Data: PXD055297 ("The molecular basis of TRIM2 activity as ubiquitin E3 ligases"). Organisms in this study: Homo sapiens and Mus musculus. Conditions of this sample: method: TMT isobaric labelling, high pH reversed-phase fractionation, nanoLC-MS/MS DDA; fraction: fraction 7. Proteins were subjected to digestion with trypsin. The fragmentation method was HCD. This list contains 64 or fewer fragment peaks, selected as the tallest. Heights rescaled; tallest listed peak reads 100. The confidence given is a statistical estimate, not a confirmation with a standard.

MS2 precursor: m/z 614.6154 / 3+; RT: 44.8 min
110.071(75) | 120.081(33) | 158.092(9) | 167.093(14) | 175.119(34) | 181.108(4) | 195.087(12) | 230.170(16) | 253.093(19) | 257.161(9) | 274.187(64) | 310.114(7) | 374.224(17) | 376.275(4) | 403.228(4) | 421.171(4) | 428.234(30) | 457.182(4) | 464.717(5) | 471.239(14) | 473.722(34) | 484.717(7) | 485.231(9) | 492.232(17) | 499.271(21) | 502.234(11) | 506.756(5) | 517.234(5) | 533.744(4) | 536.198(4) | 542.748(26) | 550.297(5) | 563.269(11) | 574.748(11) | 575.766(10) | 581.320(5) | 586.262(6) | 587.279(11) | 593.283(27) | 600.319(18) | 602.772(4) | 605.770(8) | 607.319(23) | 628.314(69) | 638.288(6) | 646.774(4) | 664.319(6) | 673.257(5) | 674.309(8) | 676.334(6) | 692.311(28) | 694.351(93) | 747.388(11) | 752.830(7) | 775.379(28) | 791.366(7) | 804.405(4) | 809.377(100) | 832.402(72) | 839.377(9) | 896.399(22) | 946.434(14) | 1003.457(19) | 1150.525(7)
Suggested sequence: (tmt)-M(ox)DAEFGHDSGFEVR, 99%
Mods: a TMT 6/10/11-plex tag on the N-terminus and oxidation on M1; Monoisotopic mass: 1840.8253 Da; Error: -0.5 ppm; Share of listed intensity explained: 84%; Bonds covered: 12 of 13; Source protein: Amyloid-beta precursor protein (App, P12023); Position in protein: 671-684; Organism: Mus musculus
What each peak is: 110.07 immonium H, 120.08 immonium F, 158.09 y1-NH3, 167.09 internal GH-CO, 175.12 y1, 195.09 internal GH, 230.17 whole tag, 253.09 internal HD, 257.16 y2-NH3, 274.19 y2, 310.11 internal GHD, 403.23 y3, 421.17 internal SGFE, 428.23 b2-CH4SO, 457.18 internal FGHD, 464.72 y8-H2O++, 473.72 y8++, 492.23 b2, 499.27 b3-CH4SO, 502.23 y9++, 517.23 b7++, 550.30 y4, 563.27 b3, 574.75 b8++, 575.77 y10++, 593.28 precursor-CH4SO+++, 607.32 y5, 628.31 b4-CH4SO, 646.77 b10++, 664.32 a4, 676.33 y6-H2O, 692.31 b4, 694.35 y6, 775.38 b5-CH4SO, 791.37 y7-H2O, 809.38 y7, 832.40 b6-CH4SO, 839.38 b5, 896.40 b6, 946.43 y8, 1003.46 y9, 1150.53 y10